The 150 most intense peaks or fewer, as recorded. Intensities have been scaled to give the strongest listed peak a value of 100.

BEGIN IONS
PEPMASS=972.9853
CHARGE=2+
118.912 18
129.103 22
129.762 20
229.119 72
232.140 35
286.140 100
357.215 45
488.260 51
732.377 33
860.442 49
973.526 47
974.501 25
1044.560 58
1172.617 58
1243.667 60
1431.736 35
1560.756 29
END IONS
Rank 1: VEGVEGMAQALQMIQQGR
Confidence: almost certain
Calculated mass: 1943.9557 Da | Bond coverage: 11 of 17 | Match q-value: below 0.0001 | Residues the ladder does not order: V1-E2, G6-M7, A10-L11, M13-I14, G17-R18
Peak identities:
232.140: y2
488.260: y4
732.377: y6
860.442: y7
1044.560: y9
1172.617: y10
1243.667: y11
1431.736: y13
1560.756: y14
229.119: b2
286.140: b3

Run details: Sample source (organism): Bacillus subtilis subsp. subtilis str. 168. Peptides were produced with trypsin as the protease. The peptides were measured on Q Exactive.